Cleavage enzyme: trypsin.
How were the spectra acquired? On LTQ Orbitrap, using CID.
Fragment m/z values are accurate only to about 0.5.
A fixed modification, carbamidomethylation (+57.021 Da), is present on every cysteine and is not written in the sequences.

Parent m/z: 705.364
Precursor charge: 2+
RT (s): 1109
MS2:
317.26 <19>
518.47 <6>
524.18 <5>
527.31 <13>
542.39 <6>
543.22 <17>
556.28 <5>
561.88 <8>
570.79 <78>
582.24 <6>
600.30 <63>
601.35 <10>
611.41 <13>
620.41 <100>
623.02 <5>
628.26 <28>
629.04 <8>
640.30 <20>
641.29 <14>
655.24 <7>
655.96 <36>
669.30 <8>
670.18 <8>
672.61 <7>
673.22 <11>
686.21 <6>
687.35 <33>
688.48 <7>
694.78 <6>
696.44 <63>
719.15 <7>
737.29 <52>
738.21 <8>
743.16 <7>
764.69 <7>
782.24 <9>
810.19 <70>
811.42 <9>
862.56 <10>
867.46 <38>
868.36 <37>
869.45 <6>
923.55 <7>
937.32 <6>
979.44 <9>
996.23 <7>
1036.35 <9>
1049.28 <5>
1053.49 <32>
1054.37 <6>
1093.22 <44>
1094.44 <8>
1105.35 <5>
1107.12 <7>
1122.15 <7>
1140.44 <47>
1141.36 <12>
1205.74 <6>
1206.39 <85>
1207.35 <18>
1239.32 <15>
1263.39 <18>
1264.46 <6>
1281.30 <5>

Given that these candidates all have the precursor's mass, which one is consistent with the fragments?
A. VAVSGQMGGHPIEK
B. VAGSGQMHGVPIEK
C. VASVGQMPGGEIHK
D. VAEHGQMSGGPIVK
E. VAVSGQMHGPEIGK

Answer: E
Ion types: b and y; matched: 14 for A, 4 for B, 12 for C, 6 for D and 20 for E.

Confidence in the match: high, 99%
Peak annotations:
ion	m/z
y3	317.26
b6-H2O	524.18
y10 2+	527.31
b6	542.39
y5	543.22
y11-H2O 2+	561.88
y11 2+	570.79
y6-H2O	582.24
y6	600.30
y6 isotope	601.35
y12-H2O 2+	611.41
y12 2+	620.41
b7-H2O	655.24
y13 2+	655.96
b7	673.22
parent-H2O 2+	696.44
y7-H2O	719.15
y7	737.29
y7 isotope	738.21
a8	782.24
b8	810.19
b9	867.46
y8	868.36
y8 isotope	869.45
y9-NH3	979.44
y9	996.23
y10-NH3	1036.35
y10	1053.49
y10 isotope	1054.37
b11	1093.22
y11	1140.44
y11 isotope	1141.36
b12	1206.39
b12 isotope	1207.35
y12	1239.32
b13	1263.39
b13 isotope	1264.46